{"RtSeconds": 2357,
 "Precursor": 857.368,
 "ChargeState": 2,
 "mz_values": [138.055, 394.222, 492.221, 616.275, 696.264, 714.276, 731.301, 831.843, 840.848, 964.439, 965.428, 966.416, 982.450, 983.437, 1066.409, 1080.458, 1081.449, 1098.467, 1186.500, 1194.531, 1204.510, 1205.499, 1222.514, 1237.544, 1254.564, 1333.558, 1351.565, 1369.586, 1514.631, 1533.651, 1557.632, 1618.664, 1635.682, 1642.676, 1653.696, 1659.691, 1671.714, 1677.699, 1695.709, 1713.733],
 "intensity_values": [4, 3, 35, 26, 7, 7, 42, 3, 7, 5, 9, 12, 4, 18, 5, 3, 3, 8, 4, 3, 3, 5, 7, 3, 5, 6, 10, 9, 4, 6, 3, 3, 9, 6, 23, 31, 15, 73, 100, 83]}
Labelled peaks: 1713.73 -> p; 731.30 -> y(5); 492.22 -> b(4); 616.28 -> y(4); 983.44 -> b(8); 966.42 -> b(8)-NH3; 1369.59 -> b(11); 965.43 -> b(8)-H2O; 1098.47 -> b(9); 714.28 -> y(5)-NH3; 1222.51 -> y(9); 1205.50 -> y(9)-NH3; 1066.41 -> y(8); 1254.56 -> b(10); 1514.63 -> b(12)-H2O; 1204.51 -> y(9)-H2O; 1237.54 -> b(10)-NH3; 1557.63 -> y(12); 1080.46 -> b(9)-H2O
Best hit: RGYDRGYDDRDYY (secure, 99%)
PTMs: none
Chemical formula: C74H100N22O26
Monoisotopic mass: 1712.7179 Da
Intensity explained: 47%
Bond coverage: 7 of 12
Taxon: Homo sapiens
Neutral mass: 1712.721 Da
Order not fixed by the main ion series: G2-D4, G6-D8

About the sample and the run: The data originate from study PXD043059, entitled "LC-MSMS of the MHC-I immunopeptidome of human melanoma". The sample was taken from Homo sapiens. Sample conditions: extract: MHC class I immunoprecipitated peptides. Note that the peptides were measured with no protease digestion. The data come from orbitrap.